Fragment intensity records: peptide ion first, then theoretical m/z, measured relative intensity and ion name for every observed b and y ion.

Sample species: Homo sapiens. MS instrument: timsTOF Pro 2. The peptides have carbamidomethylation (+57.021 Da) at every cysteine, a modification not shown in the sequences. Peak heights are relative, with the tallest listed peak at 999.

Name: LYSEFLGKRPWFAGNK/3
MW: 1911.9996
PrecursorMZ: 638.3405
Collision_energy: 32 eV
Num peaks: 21
277.15 558 b2
318.18 694 y3
364.19 452 b3
389.21 221 y4
488.26 694 y8^2
493.23 289 b4
552.31 836 y9^2
580.82 725 y10^2
637.36 631 y11^2
710.90 515 y12^2
722.36 452 y6
762.90 999 b12^2
775.42 216 y13^2
810.40 321 b7
818.93 458 y14^2
819.41 100 y7
883.95 384 b15^2
900.47 967 y15^2
975.52 421 y8
1103.61 189 y9
1160.63 583 y10

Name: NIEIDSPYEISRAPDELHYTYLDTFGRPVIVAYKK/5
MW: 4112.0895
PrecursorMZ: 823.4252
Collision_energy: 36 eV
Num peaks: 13
275.21 75 y2
357.18 358 b3
470.26 403 b4
585.29 581 b5
689.91 649 y12^2
747.43 693 y13^2
793.40 574 b14^2
885.50 455 y15^2
936.02 515 y16^2
1017.56 745 y17^2
1086.09 999 y18^2
1174.56 410 b10
1417.70 365 b12

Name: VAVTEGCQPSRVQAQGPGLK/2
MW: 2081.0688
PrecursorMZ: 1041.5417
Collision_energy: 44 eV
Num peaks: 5
414.27 999 y4
471.29 847 y5
670.39 936 y7
1237.70 911 y12
1611.79 771 b15

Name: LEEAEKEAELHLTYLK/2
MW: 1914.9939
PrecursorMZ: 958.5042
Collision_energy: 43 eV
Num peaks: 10
372.18 679 b3
423.26 775 y3
524.31 551 y4
637.39 392 y5
774.45 256 y6
829.39 88 b7
887.53 999 y7
900.43 616 b8
1016.58 863 y8
1216.66 200 y10

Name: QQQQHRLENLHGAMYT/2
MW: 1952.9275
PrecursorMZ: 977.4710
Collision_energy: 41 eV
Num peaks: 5
792.37 931 y7
806.40 440 b6
906.41 440 y8
1048.53 999 b8
1162.57 948 b9

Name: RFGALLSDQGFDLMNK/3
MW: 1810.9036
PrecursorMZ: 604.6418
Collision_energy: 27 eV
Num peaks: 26
261.16 619 y2
329.71 928 b6^2
373.22 644 b7^2
392.20 483 y3
430.73 580 b8^2
432.24 632 b4
476.73 780 y8^2
494.76 877 b9^2
505.28 548 y4
523.27 928 b10^2
545.32 960 b5
577.76 348 y10^2
620.31 632 y5
634.30 464 y11^2
654.32 638 b12^2
658.40 316 b6
745.44 625 b7
767.38 406 y6
824.40 999 y7
828.41 361 y15^2
860.46 567 b8
952.46 432 y8
988.52 322 b9
1045.54 174 b10
1067.48 451 y9
1154.51 567 y10

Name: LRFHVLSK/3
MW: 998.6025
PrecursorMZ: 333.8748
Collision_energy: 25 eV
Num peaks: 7
270.19 739 b2
347.23 702 y3
417.26 579 b3
446.30 558 y4
554.32 999 b4
583.36 558 y5
653.39 427 b5

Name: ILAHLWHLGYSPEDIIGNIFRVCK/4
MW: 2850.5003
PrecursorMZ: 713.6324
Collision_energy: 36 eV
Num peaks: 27
307.14 355 y2
406.21 374 y3
436.25 846 b7^2
468.76 521 y7^2
497.27 779 y8^2
548.36 901 b5
562.31 423 y4
646.35 729 b11^2
667.87 294 y11^2
709.38 398 y5
734.43 656 b6
780.91 999 y13^2
816.91 882 b14^2
822.47 576 y6
824.43 723 y14^2
871.49 288 b7
873.45 515 b15^2
905.96 864 y15^2
934.47 766 y16^2
936.51 680 y7
984.58 233 b8
991.01 343 y17^2
993.53 827 y8
1106.61 576 y9
1204.66 619 b10
1219.70 502 y10
1560.82 233 y13

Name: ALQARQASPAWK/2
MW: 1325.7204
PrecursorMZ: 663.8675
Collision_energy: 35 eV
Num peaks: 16
333.19 572 y2
404.23 662 y3
501.28 463 y4
540.33 415 b5
588.31 337 y5
659.35 433 y6
668.38 132 b6
739.42 253 b7
787.41 325 y7
826.45 993 b8
923.51 337 b9
943.51 470 y8
994.54 999 b10
1014.55 536 y9
1142.61 488 y10
1180.62 205 b11

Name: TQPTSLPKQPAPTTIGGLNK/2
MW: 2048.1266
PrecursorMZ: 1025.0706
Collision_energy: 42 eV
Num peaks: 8
488.28 999 y5
628.33 851 b6
981.54 530 b9
1068.60 365 y11
1149.63 382 b11
1347.73 426 b13
1421.81 634 y14
1561.86 617 b15

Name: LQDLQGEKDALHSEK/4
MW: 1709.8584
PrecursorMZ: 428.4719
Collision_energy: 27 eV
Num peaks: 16
276.16 584 y2
357.18 666 b3
363.19 899 y3
464.25 771 y8^2
470.26 637 b4
500.25 999 y4
557.28 736 y10^2
613.33 602 y5
621.31 479 y11^2
684.37 315 y6
799.39 707 y7
927.49 631 y8
1056.53 286 y9
1113.55 567 y10
1211.63 321 b11
1241.61 368 y11

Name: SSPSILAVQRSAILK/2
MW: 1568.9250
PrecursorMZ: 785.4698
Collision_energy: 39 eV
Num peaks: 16
260.20 356 y2
359.16 999 b4
373.28 52 y3
444.32 287 y4
472.24 379 b5
585.32 471 b6
656.36 333 b7
687.45 293 y6
815.51 700 y7
914.58 465 y8
985.62 333 y9
1039.59 368 b10
1098.70 258 y10
1197.66 310 b12
1310.74 258 b13
1423.83 121 b14

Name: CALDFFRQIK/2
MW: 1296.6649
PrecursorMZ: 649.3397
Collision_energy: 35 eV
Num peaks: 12
232.08 607 b2
345.16 878 b3
460.19 719 b4
544.36 747 y4
691.42 765 y5
838.49 999 y6
910.42 859 b7
953.52 672 y7
1038.48 765 b8
1066.60 812 y8
1137.64 738 y9
1151.57 467 b9